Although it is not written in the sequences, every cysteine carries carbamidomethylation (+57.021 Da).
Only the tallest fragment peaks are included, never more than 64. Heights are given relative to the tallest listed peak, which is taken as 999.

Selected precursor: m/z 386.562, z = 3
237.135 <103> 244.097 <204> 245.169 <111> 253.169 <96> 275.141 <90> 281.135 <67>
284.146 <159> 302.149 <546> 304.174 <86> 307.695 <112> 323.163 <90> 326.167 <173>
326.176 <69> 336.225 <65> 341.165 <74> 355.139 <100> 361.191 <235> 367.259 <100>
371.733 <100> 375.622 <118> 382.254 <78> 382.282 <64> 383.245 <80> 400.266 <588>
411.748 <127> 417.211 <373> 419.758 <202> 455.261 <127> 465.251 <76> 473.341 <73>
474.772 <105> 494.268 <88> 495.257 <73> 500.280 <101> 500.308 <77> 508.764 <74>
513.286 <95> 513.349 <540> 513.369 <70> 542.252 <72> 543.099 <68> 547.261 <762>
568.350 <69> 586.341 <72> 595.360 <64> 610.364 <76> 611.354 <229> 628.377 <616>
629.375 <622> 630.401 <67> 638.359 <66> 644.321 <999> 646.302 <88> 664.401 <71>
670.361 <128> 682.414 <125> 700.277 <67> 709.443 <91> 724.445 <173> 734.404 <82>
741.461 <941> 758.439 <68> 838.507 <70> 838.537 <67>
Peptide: [Formyl]-YKPLDLRPK
Estimated probability: 0.75
Alternatives: YK[Formyl]PLDLRPK (prob. 0.10); anything else (prob. 0.15)
The peaks do not settle the modification site.
What each peak is (best match):
237.135 <103>[?] 244.097 <204>[?] 245.169 <111>[?] 253.169 <96>[?] 275.141 <90>[?] 281.135 <67>[?]
284.146 <159>[?] 302.149 <546>[b2-H2O] 304.174 <86>[?] 307.695 <112>[?] 323.163 <90>[b5 2+] 326.167 <173>[internal PLD]
326.176 <69>[?] 336.225 <65>[?] 341.165 <74>[?] 355.139 <100>[?] 361.191 <235>[?] 367.259 <100>[?]
371.733 <100>[?] 375.622 <118>[?] 382.254 <78>[y3-H2O] 382.282 <64>[?] 383.245 <80>[y3-NH3] 400.266 <588>[y3]
411.748 <127>[?] 417.211 <373>[b3] 419.758 <202>[y7 2+] 455.261 <127>[?] 465.251 <76>[?] 473.341 <73>[?]
474.772 <105>[?] 494.268 <88>[?] 495.257 <73>[?] 500.280 <101>[?] 500.308 <77>[?] 508.764 <74>[?]
513.286 <95>[?] 513.349 <540>[y4] 513.369 <70>[?] 542.252 <72>[?] 543.099 <68>[?] 547.261 <762>[?]
568.350 <69>[?] 586.341 <72>[?] 595.360 <64>[?] 610.364 <76>[y5-H2O] 611.354 <229>[y5-NH3] 628.377 <616>[y5]
629.375 <622>[?] 630.401 <67>[?] 638.359 <66>[?] 644.321 <999>[?] 646.302 <88>[?] 664.401 <71>[?]
670.361 <128>[?] 682.414 <125>[?] 700.277 <67>[?] 709.443 <91>[?] 724.445 <173>[y6-NH3] 734.404 <82>[?]
741.461 <941>[y6] 758.439 <68>[?] 838.507 <70>[y7] 838.537 <67>[?]

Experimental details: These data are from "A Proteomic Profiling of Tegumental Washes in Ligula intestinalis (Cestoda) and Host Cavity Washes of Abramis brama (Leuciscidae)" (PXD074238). Recorded for this sample: extract: PBS wash with protease inhibitors. The peptides result from digestion with trypsin. The spectra were recorded on timsTOF Pro.